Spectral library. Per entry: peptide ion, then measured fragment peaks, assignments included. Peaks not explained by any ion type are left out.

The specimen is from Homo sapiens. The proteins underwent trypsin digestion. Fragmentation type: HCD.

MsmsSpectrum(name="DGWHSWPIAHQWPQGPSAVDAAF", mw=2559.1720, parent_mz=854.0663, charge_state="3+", Mz=[215.10, 226.12, 237.12, 256.13, 258.11, 283.14, 286.14, 313.15, 355.20, 452.20, 467.22, 468.20, 470.23, 496.20, 523.24, 541.26, 565.21, 583.23, 594.27, 658.30, 733.38, 741.30, 742.33, 751.34, 769.30, 799.87, 863.90, 883.40, 883.90, 884.40, 892.41, 975.45, 975.94, 979.44, 984.45, 984.95, 1010.97, 1019.97, 1050.47, 1059.50, 1069.50, 1118.50, 1127.02, 1162.53, 1187.52, 1315.60, 1473.68, 1501.68, 1783.78], relInt=[16, 12, 47, 5, 17, 12, 23, 7, 5, 5, 11, 5, 25, 26, 5, 5, 10, 23, 6, 54, 10, 6, 11, 72, 31, 11, 87, 8, 15, 18, 100, 54, 75, 16, 19, 30, 46, 44, 16, 7, 12, 8, 37, 14, 16, 31, 10, 64, 6], annotation=["internal VD", "internal PQ", "y2", "internal PSA", "internal DAA", "internal PQG", "internal AVD", "internal GPSA", "internal PSAV", "internal HQW", "internal PQGPS", "a4", "internal PSAVD", "b4", "internal AHQW", "internal PSAVDA", "b5-H2O", "b5", "b10^2+", "b11^2+", "internal PIAHQW", "a6", "b12-H2O^2+", "b12^2+", "b6", "b13^2+", "b14^2+", "b15-H2O^2+", "b15-NH3^2+", "b15-NH3^2+ M+1", "b15^2+", "b17-H2O^2+", "b17-NH3^2+", "b8", "b17^2+", "b17^2+ M+1", "b18-H2O^2+", "b18^2+", "b9", "y11", "b19^2+", "b20-NH3^2+", "b20^2+", "b21^2+", "b10", "b11", "a12", "b12", "b15"])
Confidence in the match: 0.99

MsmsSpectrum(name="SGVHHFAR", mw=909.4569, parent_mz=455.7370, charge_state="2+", Mz=[226.12, 246.16, 265.65, 334.18, 353.19, 381.19, 393.23, 412.22, 530.28, 665.31, 667.34], relInt=[10, 13, 20, 70, 14, 18, 41, 12, 100, 14, 57], annotation=["b3-H2O", "y2", "y4^2+", "y5^2+", "a4", "b4", "y3", "y7^2+", "y4", "b6", "y5"])
Confidence in the match: 0.99

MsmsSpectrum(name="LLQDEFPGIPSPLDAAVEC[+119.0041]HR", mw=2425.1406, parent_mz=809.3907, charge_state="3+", Mz=[211.15, 227.07, 227.18, 242.15, 244.09, 245.08, 268.17, 277.12, 302.15, 312.18, 326.17, 355.13, 355.23, 357.18, 373.14, 392.15, 395.23, 397.21, 415.23, 452.25, 452.69, 470.26, 486.22, 520.20, 534.19, 581.29, 599.31, 615.27, 658.79, 663.24, 698.32, 698.81, 707.32, 746.38, 762.30, 763.86, 792.37, 831.89, 832.39, 833.34, 840.90, 900.45, 904.38, 914.43, 985.54, 1013.54, 1019.40, 1091.98, 1132.49, 1229.54, 1316.58, 1395.61, 1396.61, 1413.63], relInt=[4, 4, 11, 6, 12, 7, 19, 4, 7, 3, 9, 4, 7, 5, 14, 11, 4, 3, 6, 5, 2, 5, 7, 5, 9, 5, 7, 52, 9, 15, 5, 3, 73, 8, 16, 5, 2, 2, 3, 16, 58, 7, 27, 12, 2, 6, 27, 2, 9, 32, 13, 3, 3, 100], annotation=["internal IP", "internal DE-H2O", "b2", "internal LQ", "internal QD", "internal DE", "internal PGI", "internal EF", "internal FPG", "y2", "internal PLD", "internal QDE-H2O", "b3", "internal LQD", "internal QDE", "internal DEF", "internal IPSP", "internal PLDA", "internal FPGI", "b4-H2O", "y7^2+", "b4", "internal LQDE", "internal QDEF", "y3", "b5-H2O", "b5", "y10^2+", "y11^2+", "y4", "y12-H2O^2+", "y12-NH3^2+", "y12^2+", "b6", "y5", "y13^2+", "y14^2+", "y15-H2O^2+", "y15-NH3^2+", "y6", "y15^2+", "b8", "y7", "y16^2+", "a9", "b9", "y8", "y19-NH3^2+", "y9", "y10", "y11", "y12-H2O", "y12-NH3", "y12"])
Confidence in the match: 0.90